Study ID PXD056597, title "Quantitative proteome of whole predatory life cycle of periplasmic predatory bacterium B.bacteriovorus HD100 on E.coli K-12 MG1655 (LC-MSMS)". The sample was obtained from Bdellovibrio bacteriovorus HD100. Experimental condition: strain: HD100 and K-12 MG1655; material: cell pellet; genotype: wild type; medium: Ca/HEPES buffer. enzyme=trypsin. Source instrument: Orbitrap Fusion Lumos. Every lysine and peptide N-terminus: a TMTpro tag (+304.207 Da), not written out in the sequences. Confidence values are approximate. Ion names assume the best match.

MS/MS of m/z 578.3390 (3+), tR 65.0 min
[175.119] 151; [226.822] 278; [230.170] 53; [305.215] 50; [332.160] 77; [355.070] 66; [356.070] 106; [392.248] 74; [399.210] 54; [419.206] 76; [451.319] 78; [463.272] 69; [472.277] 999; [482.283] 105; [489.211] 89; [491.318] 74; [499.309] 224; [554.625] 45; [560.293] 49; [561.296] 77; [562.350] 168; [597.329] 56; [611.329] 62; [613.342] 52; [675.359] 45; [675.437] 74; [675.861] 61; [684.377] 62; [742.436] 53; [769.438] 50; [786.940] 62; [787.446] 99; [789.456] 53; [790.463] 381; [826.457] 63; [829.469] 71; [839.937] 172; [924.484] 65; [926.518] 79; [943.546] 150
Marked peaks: {"175.119": "y1 +R", "499.309": "y4 +PAR", "943.546": "y8", "472.277": "y8++", "392.248": "b1 +S", "491.318": "b2 +V", "562.350": "b3 +A", "675.437": "b4 +L", "790.463": "b5 +D", "482.283": "y4-NH3", "742.436": "y6-NH3", "829.469": "y7-NH3", "926.518": "y8-NH3", "463.272": "y8-H2O++", "613.342": "y11-NH3++", "332.160": "internal PSF", "305.215": "whole tag"}
ID: SVALDPSFIPARR, probability 99%
Theoretical neutral mass: 1731.9956 Da
Error: -0.3 ppm
Source protein: Two-component response regulator (Bd2402, Q6MKI8)
Position in protein: 600-612
Taxon: Bdellovibrio bacteriovorus